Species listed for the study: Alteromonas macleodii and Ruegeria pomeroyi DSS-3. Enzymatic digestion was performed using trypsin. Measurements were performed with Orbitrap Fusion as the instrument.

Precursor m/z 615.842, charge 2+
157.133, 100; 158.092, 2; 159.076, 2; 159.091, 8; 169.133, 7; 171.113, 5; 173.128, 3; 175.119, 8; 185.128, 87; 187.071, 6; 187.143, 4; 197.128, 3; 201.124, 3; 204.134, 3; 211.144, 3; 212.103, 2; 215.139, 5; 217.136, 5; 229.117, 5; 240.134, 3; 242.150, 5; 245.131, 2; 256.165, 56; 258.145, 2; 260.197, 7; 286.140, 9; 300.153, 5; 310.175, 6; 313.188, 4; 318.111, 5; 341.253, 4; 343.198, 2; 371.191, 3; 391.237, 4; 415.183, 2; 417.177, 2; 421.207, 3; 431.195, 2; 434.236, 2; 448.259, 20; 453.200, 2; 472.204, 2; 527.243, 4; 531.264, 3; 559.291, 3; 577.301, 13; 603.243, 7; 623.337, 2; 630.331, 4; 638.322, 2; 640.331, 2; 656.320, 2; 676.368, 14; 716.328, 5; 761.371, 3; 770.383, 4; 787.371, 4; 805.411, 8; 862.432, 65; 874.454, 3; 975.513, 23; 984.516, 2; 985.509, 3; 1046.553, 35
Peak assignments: 260.197 (y(2) +IK), 391.237 (y(3) +M), 448.259 (y(4) +G), 577.301 (y(5) +E), 676.368 (y(6) +V), 805.411 (y(7) +E), 862.432 (y(8) +G), 975.513 (y(9) +L), 1046.553 (y(10) +A), 185.128 (b(2) +AI), 256.165 (b(3) +A), 559.291 (y(5)-H2O), 157.133 (a(2)), 159.076 (internal-GE-CO), 171.113 (internal-LG), 187.071 (internal-GE), 201.124 (internal-EV-CO), 217.136 (internal-MI-CO), 229.117 (internal-EV), 242.150 (internal-ALG), 245.131 (internal-MI), 286.140 (internal-GEV), 300.153 (internal-LGE), 318.111 (internal-EGM), 371.191 (internal-ALGE), 415.183 (internal-GEVE), 417.177 (internal-VEGM), 431.195 (internal-EGMI)
Sequence: AIALGEVEGMIK (prob. 0.99)
Formula: C54H95N13O17S
Calculated monoisotopic mass: 1229.6690 Da
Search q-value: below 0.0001
Species: Ruegeria pomeroyi
Stretches of unproven order: A1-I2, I11-K12